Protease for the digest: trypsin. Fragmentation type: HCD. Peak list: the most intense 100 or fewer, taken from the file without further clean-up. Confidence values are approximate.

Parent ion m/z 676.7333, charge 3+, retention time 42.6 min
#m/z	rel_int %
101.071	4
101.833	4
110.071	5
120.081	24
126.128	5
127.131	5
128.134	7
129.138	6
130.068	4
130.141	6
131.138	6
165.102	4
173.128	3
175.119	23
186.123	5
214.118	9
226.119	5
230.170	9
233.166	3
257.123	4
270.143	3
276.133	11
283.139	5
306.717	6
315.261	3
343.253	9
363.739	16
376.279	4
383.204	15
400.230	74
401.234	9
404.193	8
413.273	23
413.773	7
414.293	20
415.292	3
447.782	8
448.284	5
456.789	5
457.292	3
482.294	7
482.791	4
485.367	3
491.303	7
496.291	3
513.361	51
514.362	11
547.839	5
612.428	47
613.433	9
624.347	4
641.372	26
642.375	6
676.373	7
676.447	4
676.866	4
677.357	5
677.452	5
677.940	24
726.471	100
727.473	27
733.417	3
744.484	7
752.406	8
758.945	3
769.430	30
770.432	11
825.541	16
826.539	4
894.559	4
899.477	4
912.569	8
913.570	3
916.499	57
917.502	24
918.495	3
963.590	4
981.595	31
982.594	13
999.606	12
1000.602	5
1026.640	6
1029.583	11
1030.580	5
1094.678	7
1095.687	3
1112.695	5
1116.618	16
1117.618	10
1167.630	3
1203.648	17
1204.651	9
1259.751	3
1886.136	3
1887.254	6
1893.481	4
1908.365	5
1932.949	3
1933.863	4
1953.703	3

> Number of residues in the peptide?
Length: 16 residues.

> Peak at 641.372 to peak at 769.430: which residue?
Measured gap 128.058 versus residue mass 128.059: a match to glutamine (Q).

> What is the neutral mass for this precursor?
2027.178 Da, from (m/z − 1.00728) × 3.

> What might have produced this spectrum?
1. [+229.1629]-IAVVNVSSIFQQLPQR (99%)

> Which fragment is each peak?
726.471 is b5, 400.230 is y3, 916.499 is y7, 513.361 is b3, 612.428 is b4, 981.595 is b8-18, 769.430 is y6, 727.473 is b5 iso1, 641.372 is y5, 120.081 is imm(F), 917.502 is y7 iso1, 175.119 is y1, 414.293 is b2, 1203.648 is y10, 825.541 is b6, 1116.618 is y9, 383.204 is y3-17, 982.594 is b8-18 iso1, 999.606 is b8, 276.133 is internal-FQ, 770.432 is y6 iso1, 1029.583 is y8, 514.362 is b3 iso1, 1117.618 is y9 iso1, 1204.651 is y10 iso1, 230.170 is intact tag, 613.433 is b4 iso1, 343.253 is b1, 214.118 is internal-VN, 401.234 is y3 iso1, 404.193 is internal-FQQ, 912.569 is b7, 752.406 is y6-17, 1094.678 is b9-18, 128.134 is reporter, 131.138 is reporter, 642.375 is y5 iso1, 130.141 is reporter, 129.138 is reporter, 1000.602 is b8 iso1, 127.131 is reporter, 226.119 is internal-PQ, 1112.695 is b9, 186.123 is internal-VN-28, 1030.580 is y8 iso1, 126.128 is reporter, 826.539 is b6 iso1, 101.071 is imm(Q), 899.477 is y7-17, 257.123 is internal-QQ, 894.559 is b7-18, 624.347 is y5-17, 496.291 is y4-17, 415.292 is b2 iso1, 913.570 is b7 iso1, 1095.687 is b9-18 iso1, 485.367 is a3, 315.261 is a1, 1259.751 is b10

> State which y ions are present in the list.
y1, y3, y5, y6, y7, y8, y9 and y10.